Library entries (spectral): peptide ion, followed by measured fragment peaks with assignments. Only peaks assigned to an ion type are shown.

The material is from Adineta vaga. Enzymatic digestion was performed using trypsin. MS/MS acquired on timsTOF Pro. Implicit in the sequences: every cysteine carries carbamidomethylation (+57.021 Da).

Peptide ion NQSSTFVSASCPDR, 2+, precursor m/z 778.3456
m=312.133 h=18 [b3-H2O]; m=387.201 h=22 [y3]; m=399.166 h=15 [b4-H2O]
m=500.215 h=9 [b5-H2O]; m=518.227 h=11 [b5]; m=547.232 h=15 [y4]
m=634.262 h=26 [y5]; m=647.281 h=9 [b6-H2O]; m=705.302 h=23 [y6]
m=764.360 h=13 [b7]; m=769.335 h=10 [precursor-H2O^2]; m=792.331 h=100 [y7]
m=833.378 h=6 [b8-H2O]; m=891.402 h=60 [y8]; m=1038.469 h=32 [y9]
m=1139.515 h=20 [y10]; m=1313.581 h=25 [y12]
Est. probability: 99%

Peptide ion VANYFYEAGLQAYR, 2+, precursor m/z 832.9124
m=420.228 h=28 [a4]; m=448.220 h=23 [b4]; m=537.279 h=17 [y4]
m=650.360 h=15 [y5]; m=707.386 h=61 [y6]; m=778.425 h=47 [y7]
m=823.901 h=12 [precursor-H2O^2]; m=824.400 h=36 [precursor-NH3^2]; m=907.463 h=62 [y8]
m=1070.531 h=100 [y9]; m=1217.597 h=39 [y10]; m=1218.593 h=54 [y10+i]
Est. probability: 99%

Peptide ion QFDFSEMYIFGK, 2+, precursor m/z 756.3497
m=248.141 h=22 [a2]; m=276.134 h=8 [b2]; m=351.203 h=62 [y3]
m=373.153 h=13 [b3-H2O]; m=374.133 h=22 [b3-NH3]; m=391.164 h=10 [b3]
m=464.288 h=41 [y4]; m=520.218 h=10 [b4-H2O]; m=521.200 h=11 [b4-NH3]
m=608.239 h=20 [b5-NH3]; m=627.354 h=28 [y5]; m=736.294 h=18 [b6-H2O]
m=737.274 h=19 [b6-NH3]; m=747.344 h=100 [precursor-H2O^2]; m=758.392 h=60 [y6]
m=867.330 h=27 [b7-H2O]; m=887.430 h=43 [y7]; m=956.456 h=13 [y8-H2O]
m=974.464 h=72 [y8]; m=1030.396 h=17 [b8-H2O]; m=1121.536 h=26 [y9]
m=1236.554 h=18 [y10]; m=1237.560 h=24 [y10+i]
Est. probability: 99%